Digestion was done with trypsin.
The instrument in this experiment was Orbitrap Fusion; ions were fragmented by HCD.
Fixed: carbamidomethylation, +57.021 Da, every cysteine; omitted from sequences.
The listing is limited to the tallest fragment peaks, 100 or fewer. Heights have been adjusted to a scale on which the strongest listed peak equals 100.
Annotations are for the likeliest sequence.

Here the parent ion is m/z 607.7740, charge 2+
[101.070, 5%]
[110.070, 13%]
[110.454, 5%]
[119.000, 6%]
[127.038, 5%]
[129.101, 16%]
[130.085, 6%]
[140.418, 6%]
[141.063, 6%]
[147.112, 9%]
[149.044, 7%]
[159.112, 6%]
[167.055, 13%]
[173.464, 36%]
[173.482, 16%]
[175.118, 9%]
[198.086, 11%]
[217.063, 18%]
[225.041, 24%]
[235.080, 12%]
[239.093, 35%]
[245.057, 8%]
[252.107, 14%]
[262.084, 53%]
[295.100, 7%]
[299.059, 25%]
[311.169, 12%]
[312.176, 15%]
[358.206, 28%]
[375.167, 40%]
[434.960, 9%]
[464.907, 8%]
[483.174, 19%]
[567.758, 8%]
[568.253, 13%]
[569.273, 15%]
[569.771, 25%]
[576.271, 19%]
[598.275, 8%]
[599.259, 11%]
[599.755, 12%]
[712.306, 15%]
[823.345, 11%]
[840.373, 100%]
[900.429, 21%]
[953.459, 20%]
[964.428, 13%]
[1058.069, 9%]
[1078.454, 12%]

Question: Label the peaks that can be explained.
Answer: {"147.112": "y1 +K", "358.206": "y3 +PN", "840.373": "y8", "953.459": "y9 +I", "262.084": "b2 +M(+15.99)N", "375.167": "b3 +I", "129.101": "y1-18", "130.085": "y1-17", "823.345": "y8-17", "198.086": "b2-64", "245.057": "b2-17", "311.169": "b3-64", "599.259": "prec-17^2", "110.070": "Imm-H", "599.755": "prec-17^2 iso1"}

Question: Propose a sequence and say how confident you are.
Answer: M(+15.99)NIGAGCHPNK
Confidence: 0.99
Other possibilities: -

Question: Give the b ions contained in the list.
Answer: b2 and b3.